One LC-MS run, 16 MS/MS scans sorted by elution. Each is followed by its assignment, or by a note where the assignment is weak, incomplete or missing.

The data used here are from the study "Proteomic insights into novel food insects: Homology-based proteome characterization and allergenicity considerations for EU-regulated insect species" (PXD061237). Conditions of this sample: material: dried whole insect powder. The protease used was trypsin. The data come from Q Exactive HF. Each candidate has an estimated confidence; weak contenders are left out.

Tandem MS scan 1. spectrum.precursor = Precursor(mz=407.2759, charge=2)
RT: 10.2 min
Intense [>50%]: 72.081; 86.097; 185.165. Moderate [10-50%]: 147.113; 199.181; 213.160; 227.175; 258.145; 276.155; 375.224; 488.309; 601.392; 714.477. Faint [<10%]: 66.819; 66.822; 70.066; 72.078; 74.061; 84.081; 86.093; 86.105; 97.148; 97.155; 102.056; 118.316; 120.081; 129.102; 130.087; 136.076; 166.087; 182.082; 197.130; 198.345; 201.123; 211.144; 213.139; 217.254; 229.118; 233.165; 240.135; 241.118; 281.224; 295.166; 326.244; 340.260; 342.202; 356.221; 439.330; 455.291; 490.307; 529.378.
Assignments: y1 +K 147.113, y2 +E 276.155, y3 +V 375.224, y4 +L 488.309, y5 +L 601.392, y6 +L 714.477, b2 +VL 213.160, b3 +L 326.244, b4 +L 439.330, y1-H2O 129.102, y1-NH3 130.087, y2-H2O 258.145, a2 185.165, LL-CO internal 199.181, VE-CO internal 201.123, LL internal 227.175, VE internal 229.118, LLL internal 340.260, LVE internal 342.202, imm V 72.081, imm K-NH3 84.081, imm L/I 86.097, imm E 102.056
Proposed sequence: VLLLVEK
Estimated confidence: fairly high
Protein: Apolipophorins (Q9U943)
Position in protein: 1035-1041

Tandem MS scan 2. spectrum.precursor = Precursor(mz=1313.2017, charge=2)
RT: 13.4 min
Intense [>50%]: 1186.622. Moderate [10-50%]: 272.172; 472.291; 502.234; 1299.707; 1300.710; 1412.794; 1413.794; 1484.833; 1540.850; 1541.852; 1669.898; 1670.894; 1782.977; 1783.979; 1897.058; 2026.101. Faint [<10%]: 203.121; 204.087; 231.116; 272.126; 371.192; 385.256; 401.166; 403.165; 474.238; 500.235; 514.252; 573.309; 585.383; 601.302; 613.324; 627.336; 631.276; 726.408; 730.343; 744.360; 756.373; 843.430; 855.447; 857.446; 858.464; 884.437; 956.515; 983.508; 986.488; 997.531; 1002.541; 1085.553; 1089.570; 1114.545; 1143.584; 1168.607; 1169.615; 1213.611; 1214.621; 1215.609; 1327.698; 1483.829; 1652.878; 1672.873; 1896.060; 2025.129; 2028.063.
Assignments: y2 +PR 272.172, y3 +L 385.256, y4 +S 472.291, y9 1002.541, y10 +S 1089.570, y11 +P 1186.622, y12 +L 1299.707, y13 +I 1412.794, y14 +A 1483.829, y15 +G 1540.850, y16 +E 1669.898, y17 +L 1782.977, y18 +L 1896.060, b2 +VM 231.116, b5 +VDG 502.234, b6 +V 601.302, b7 +E 730.343, b8 +L 843.430, b9 +L 956.515, b10 +E 1085.553, b12 +GA 1213.611, y11-H2O 1168.607, y16-NH3 1652.878, a2 203.121, a5 474.238, a6 573.309, VDG internal 272.126, VDGV internal 371.192, DGVE internal 401.166, MVDG internal 403.165, y11-H2O iso1 1169.615, b12 iso1 1214.621, y12 iso1 1300.710, y13 iso1 1413.794, y14 iso1 1484.833, y15 iso1 1541.852, y16 iso1 1670.894, y17 iso1 1783.979, y18 iso1 1897.058
Proposed sequence: VMVDGVELLEGAILPSGSSWLSLPR
Estimated confidence: high
Protein: Vitellogenin A (VgA, A0A1L5LBJ0)
Position in protein: 1098-1122

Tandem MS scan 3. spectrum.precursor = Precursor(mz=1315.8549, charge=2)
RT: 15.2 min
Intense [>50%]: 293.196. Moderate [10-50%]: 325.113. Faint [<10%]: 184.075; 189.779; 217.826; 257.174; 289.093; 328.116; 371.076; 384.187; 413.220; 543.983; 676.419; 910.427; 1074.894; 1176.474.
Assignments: no ion series assigned
Proposed sequence: unassigned

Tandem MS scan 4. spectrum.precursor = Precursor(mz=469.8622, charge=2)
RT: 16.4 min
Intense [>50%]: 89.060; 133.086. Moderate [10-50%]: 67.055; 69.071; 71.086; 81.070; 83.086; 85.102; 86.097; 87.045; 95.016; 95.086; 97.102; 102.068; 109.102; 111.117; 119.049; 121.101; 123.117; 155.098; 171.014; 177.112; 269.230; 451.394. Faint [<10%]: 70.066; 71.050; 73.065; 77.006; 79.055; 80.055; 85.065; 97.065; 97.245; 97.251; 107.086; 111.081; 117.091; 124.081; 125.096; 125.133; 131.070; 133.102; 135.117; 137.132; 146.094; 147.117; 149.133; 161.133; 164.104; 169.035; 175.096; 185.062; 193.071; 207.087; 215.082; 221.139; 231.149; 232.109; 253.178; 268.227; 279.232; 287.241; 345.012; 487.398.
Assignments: no ion series assigned
Proposed sequence: not identified

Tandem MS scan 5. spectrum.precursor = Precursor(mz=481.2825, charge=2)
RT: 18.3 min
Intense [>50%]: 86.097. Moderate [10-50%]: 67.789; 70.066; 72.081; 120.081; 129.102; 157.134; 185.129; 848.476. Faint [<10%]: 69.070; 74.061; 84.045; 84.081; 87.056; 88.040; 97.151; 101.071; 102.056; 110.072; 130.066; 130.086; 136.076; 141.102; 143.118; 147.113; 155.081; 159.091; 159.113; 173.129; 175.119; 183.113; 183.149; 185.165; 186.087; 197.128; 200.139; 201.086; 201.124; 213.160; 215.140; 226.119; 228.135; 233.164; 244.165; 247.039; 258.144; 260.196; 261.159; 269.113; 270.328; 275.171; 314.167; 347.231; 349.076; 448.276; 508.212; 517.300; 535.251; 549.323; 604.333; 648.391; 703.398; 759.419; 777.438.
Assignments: y1 +K 147.113, y2 +L 260.196, y3 +S 347.231, y4 +T 448.276, y5 +T 549.323, y5(2+) 275.171, y6 +V 648.391, y7 +E 777.438, y8 +A 848.476, b2 +IA 185.129, b3 +E 314.167, y1-H2O 129.102, y1-NH3 130.086, y7-H2O 759.419, a2 157.134, VT-CO internal 173.129, VT-H2O internal 183.113, AE internal 201.086, VT internal 201.124, imm V 72.081, imm T 74.061, imm E-H2O 84.045, imm K-NH3 84.081, imm L/I 86.097, imm E 102.056
Proposed sequence: IAEVTTSLK
Estimated confidence: high
Protein: Apolipophorin-3b (P10762)
Position in protein: 71-79

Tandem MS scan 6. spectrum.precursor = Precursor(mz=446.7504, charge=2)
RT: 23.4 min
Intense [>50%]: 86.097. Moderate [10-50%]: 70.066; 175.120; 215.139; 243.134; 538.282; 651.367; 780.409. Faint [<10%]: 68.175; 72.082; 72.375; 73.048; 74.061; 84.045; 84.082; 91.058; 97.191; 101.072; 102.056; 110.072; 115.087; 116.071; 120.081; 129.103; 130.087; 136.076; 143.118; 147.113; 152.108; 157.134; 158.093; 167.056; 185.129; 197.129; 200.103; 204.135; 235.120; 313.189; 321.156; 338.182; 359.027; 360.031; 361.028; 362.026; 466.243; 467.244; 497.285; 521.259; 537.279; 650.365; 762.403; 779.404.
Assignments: y1 +R 175.120, y2 +Y 338.182, y3 +Q 466.243, y4 +A 537.279, y5 +L 650.365, y6 +E 779.404, b2 +LE 243.134, y1-NH3 158.093, y2-NH3 321.156, b5-NH3 538.282, a2 215.139, LA-CO internal 157.134, LA internal 185.129, AQ internal 200.103, LAQ internal 313.189, imm E-H2O 84.045, imm L/I 86.097, imm Q 101.072, imm E 102.056, imm Y 136.076
Proposed sequence: LELAQYR
Estimated confidence: fairly high

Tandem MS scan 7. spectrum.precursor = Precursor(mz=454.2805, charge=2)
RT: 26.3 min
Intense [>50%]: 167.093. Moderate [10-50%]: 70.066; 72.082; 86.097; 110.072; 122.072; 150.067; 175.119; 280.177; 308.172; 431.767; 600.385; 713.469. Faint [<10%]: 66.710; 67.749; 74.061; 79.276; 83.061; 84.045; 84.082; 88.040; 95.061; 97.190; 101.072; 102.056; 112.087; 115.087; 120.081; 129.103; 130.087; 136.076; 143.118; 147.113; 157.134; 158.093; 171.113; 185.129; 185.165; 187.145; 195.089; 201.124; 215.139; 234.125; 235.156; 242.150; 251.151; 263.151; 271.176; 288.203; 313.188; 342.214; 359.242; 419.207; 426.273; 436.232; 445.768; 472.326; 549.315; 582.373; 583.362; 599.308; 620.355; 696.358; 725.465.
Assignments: y1 +R 175.119, y2 +L 288.203, y3 +A 359.242, y4 +L 472.326, b4 436.232, b5 +L 549.315, b6 +A 620.355, y1-NH3 158.093, y2-NH3 271.176, y3-NH3 342.214, b4-NH3 419.207, precursor-NH3(2+) 445.768, GLA internal 242.150, imm Q-NH3 84.045, imm L/I 86.097, imm Q 101.072, imm H 110.072, imm R-NH3 112.087
Proposed sequence: HQLGLALR
Estimated confidence: very low
Also possible: RTYKAIR (very low)
Another sequence also explains some of the peaks.

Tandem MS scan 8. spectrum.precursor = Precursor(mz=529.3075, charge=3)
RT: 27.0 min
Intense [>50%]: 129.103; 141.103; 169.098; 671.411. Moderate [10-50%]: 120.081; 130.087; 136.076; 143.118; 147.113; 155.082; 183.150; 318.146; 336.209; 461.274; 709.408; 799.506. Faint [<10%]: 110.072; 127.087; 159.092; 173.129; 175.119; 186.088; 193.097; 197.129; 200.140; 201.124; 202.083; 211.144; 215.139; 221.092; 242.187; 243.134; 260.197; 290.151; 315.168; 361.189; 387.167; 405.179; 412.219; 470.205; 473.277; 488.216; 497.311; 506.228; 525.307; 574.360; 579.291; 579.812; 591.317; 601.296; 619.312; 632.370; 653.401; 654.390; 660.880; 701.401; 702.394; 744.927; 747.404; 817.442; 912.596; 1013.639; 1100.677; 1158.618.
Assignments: no ion series assigned
Proposed sequence: unassigned

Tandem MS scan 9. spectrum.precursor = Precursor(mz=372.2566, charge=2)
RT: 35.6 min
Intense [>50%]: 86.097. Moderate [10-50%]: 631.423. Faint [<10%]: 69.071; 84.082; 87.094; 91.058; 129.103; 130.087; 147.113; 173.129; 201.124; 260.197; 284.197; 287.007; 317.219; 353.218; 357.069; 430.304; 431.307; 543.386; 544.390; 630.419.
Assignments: y1 +K 147.113, y2 +L 260.197, y3 +G 317.219, y4 +L 430.304, y5 +L 543.386, y6 +S 630.419, b2 +IS 201.124, y1-H2O 129.103, y1-NH3 130.087, a2 173.129, LLG internal 284.197, imm K-NH3 84.082, imm L/I 86.097
Proposed sequence: ISLLGLK
Estimated confidence: fairly high
Protein: Aconitate hydratase, mitochondrial (HERILL_LOCUS3096, A0A7R8UG22)
Position in protein: 730-736

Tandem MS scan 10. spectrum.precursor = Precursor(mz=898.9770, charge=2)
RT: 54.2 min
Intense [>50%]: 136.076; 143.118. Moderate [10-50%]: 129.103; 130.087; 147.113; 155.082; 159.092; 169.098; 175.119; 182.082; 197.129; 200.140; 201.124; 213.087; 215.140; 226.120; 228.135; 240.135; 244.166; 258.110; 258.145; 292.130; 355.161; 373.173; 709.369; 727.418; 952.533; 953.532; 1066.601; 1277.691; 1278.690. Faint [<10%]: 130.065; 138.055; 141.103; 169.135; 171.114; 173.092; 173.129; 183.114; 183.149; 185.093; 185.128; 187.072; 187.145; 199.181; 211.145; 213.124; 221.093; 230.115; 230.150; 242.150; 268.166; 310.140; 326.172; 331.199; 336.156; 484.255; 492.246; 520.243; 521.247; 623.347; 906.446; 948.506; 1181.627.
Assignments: no ion series assigned
Proposed sequence: no reliable match

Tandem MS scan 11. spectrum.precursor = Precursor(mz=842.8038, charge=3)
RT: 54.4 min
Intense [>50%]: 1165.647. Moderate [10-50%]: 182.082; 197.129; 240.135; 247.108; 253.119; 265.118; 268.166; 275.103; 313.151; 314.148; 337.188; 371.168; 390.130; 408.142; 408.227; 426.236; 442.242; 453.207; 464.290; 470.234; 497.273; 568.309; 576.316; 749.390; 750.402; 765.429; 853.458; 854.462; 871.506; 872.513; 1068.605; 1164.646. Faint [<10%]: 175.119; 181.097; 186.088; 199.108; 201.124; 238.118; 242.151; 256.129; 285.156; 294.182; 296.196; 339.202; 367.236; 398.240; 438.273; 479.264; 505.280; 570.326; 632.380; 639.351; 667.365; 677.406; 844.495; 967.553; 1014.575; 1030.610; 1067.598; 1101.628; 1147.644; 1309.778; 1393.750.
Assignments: no ion series assigned
Proposed sequence: no reliable match

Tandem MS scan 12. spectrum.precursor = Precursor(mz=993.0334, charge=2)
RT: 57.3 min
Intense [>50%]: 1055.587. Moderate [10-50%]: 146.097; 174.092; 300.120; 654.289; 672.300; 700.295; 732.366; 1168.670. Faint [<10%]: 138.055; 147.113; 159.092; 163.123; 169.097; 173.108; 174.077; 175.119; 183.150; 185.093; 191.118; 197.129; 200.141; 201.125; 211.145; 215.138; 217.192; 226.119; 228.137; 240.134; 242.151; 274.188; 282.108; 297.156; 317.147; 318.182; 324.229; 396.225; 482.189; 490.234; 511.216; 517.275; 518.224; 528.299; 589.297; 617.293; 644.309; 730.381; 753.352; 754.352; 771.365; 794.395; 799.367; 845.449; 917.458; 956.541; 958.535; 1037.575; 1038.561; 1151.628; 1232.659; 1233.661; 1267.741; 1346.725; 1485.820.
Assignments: no ion series assigned
Proposed sequence: not identified

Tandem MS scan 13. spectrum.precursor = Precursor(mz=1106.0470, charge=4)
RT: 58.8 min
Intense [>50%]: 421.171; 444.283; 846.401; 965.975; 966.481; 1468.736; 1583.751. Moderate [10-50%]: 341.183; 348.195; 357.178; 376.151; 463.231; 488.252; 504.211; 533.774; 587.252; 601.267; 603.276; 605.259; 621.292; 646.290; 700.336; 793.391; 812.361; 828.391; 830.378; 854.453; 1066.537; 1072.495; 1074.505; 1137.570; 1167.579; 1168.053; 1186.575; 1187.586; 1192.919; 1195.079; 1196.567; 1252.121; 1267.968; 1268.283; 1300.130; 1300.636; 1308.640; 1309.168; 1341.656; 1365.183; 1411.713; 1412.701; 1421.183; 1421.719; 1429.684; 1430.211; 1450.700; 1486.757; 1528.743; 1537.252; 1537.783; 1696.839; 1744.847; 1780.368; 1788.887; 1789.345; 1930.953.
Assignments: no ion series assigned
Proposed sequence: no peptide assigned

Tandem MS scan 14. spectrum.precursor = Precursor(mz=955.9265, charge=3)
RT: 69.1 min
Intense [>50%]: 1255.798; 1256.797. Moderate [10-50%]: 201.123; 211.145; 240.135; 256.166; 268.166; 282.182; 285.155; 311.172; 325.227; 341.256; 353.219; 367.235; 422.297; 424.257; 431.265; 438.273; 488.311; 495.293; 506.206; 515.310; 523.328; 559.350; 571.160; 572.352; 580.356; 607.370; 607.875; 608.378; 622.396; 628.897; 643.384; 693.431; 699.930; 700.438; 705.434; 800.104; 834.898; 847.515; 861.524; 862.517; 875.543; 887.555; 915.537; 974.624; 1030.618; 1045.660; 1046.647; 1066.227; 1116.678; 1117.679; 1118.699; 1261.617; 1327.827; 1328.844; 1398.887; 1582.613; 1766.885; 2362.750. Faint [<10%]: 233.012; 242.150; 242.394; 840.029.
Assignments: no ion series assigned
Proposed sequence: no reliable match

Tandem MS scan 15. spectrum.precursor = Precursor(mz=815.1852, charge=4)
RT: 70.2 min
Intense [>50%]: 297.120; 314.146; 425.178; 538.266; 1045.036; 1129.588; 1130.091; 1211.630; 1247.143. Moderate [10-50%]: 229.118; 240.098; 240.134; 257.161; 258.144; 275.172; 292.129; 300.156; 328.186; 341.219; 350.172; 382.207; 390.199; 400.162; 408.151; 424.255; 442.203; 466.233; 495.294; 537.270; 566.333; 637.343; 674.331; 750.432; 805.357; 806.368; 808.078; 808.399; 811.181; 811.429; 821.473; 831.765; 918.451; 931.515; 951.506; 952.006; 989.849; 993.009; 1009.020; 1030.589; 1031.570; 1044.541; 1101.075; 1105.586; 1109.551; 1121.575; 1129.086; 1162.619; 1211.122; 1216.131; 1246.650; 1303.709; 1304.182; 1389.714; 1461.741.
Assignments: y2 +QK 275.172, y3 +D 390.199, y4 +F 537.270, y5 +H 674.331, y6 +M 805.357, y7 +I 918.451, y20(2+) 1129.086, b3 +QGQ 314.146, b4 +Q 442.203, y2-H2O 257.161, y2-NH3 258.144, b3-NH3 297.120, b4-NH3 425.178, b5-NH3 538.266, b21-NH3(2+) 1105.586, AYG internal 292.129, LAD internal 300.156, QLV internal 341.219, HFD internal 400.162
Proposed sequence: QGQQLVLAYGLADSVRVEIADLIMHFDQK
Estimated confidence: fairly high
Protein: Vitellogenin B (A0A4Y5R7W2)
Position in protein: 1156-1184

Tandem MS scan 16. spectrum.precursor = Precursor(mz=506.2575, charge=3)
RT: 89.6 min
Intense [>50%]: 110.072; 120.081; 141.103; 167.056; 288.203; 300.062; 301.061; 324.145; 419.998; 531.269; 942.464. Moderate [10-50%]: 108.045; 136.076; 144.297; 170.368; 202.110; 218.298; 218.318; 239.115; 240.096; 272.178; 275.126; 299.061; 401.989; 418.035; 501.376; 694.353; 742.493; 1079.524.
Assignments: no ion series assigned
Proposed sequence: not identified